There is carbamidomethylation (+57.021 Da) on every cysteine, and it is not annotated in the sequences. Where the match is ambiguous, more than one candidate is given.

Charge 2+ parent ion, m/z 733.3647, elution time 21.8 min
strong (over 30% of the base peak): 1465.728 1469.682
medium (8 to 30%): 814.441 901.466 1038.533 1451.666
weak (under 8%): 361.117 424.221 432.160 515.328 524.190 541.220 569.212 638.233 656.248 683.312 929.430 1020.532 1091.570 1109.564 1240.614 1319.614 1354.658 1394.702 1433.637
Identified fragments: 424.22 is y4+ | 1394.70 is y12+ | 929.43 is b8+ | 1319.61 is b12+ | 1465.73 is parent+
Rank 1: AETNLREDIYGGK
Est. probability: 0.90
Modifications: none
Chemical formula: C62H100N18O23

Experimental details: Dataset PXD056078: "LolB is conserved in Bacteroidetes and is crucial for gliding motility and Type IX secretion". Sample origin: Flavobacterium johnsoniae. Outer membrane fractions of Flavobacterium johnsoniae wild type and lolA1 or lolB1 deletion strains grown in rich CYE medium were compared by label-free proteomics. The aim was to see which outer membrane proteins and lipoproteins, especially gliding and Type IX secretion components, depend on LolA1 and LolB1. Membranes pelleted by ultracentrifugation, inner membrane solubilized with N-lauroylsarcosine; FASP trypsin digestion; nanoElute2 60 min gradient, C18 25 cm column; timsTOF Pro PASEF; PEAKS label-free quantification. Proteins were cut into peptides with trypsin. Acquisition instrument: timsTOF Pro.